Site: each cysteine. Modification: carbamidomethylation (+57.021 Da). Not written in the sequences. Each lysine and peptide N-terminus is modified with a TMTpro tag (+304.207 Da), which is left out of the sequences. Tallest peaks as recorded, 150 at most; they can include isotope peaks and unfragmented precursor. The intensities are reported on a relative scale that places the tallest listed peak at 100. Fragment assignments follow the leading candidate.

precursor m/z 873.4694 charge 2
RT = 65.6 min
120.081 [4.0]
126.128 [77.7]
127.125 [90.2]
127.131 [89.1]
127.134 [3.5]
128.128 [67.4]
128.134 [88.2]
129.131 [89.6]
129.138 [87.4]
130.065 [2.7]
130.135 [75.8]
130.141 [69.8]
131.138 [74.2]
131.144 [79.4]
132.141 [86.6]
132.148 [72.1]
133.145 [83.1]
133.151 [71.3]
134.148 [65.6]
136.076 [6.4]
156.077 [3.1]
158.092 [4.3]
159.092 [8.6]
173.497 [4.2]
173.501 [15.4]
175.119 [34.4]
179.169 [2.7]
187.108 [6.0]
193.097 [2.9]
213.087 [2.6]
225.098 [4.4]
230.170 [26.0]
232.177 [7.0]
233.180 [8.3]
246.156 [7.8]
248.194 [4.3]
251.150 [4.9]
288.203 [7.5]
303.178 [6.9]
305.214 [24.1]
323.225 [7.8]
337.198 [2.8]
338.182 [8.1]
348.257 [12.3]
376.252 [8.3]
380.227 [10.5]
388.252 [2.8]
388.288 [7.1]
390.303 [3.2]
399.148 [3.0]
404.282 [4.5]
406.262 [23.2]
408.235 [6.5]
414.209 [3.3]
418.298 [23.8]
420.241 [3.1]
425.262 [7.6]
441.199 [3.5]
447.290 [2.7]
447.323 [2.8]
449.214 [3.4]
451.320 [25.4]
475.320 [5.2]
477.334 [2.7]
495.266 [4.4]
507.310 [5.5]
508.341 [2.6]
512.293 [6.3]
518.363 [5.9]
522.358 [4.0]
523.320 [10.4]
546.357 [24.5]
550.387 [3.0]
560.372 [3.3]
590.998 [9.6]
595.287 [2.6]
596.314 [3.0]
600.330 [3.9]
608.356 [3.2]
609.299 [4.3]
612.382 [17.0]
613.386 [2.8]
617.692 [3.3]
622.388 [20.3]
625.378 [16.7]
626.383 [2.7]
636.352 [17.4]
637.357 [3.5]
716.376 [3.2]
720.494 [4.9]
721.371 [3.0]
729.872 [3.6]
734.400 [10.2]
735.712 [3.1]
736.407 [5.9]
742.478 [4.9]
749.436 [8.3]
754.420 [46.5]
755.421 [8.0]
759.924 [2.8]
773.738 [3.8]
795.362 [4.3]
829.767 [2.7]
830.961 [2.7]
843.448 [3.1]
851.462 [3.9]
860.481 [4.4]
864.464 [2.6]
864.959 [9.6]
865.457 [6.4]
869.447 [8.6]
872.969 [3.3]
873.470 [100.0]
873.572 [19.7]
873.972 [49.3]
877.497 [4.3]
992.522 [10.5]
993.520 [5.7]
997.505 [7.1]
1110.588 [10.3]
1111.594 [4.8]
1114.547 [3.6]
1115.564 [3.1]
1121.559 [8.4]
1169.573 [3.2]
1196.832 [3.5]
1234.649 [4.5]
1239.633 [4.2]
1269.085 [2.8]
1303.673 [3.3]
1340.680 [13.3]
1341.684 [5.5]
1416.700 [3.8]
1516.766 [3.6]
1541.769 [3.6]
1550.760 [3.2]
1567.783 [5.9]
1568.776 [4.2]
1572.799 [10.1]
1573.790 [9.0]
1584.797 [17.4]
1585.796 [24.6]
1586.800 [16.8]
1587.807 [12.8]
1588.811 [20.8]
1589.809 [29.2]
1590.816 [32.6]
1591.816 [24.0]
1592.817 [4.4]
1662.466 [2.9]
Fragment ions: 873.47 p(2+); 127.13 reporter ion; 129.13 reporter ion; 127.13 reporter ion; 128.13 reporter ion; 129.14 reporter ion; 132.14 reporter ion; 133.15 reporter ion; 131.14 reporter ion; 126.13 reporter ion; 130.14 reporter ion; 131.14 reporter ion; 132.15 reporter ion; 133.15 reporter ion; 130.14 reporter ion; 128.13 reporter ion; 134.15 reporter ion; 873.97 p(2+)+i; 754.42 y6; 175.12 y1; 305.21 whole tag; 406.26 b1; 636.35 b3; 625.38 y5; 1340.68 y11; 992.52 b6; 1110.59 y9; 864.96 p-NH3(2+); 869.45 y7; 1121.56 b7; 749.44 b4; 338.18 LSH internal; 755.42 y6+i; 425.26 y3; 288.20 y2; 997.51 y8; 408.24 y3-NH3; 865.46 p-NH3(2+)+i; 512.29 y4; 736.41 y6-H2O; 993.52 b6+i; 507.31 b2; 1341.68 y11+i; 1111.59 y9+i; 1234.65 b8; 495.27 y4-NH3; 158.09 y1-NH3; 877.50 b5; 1239.63 y10; 729.87 b10(2+); 127.13 reporter ion; 637.36 b3+i; 1303.67 b9-H2O; 608.36 a3; 626.38 y5+i; 864.46 p-H2O(2+)
Top hit: TTELQDELSHLR (99%)
Modifications: only the fixed ones | Elemental formula: C68[13C]7H125N19[15N]2O26 | Share of listed intensity explained: 71% | Bonds covered: 11 of 11 | Order not shown by the fragments: none

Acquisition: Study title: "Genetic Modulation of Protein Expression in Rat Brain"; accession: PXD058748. Sampled organism(s): Rattus norvegicus. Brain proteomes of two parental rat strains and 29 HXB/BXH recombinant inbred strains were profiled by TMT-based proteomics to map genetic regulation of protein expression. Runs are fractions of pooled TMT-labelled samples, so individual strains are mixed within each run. Cleaved with trypsin. The peptide ions were fragmented by HCD; the mass spectrometer was Orbitrap Fusion.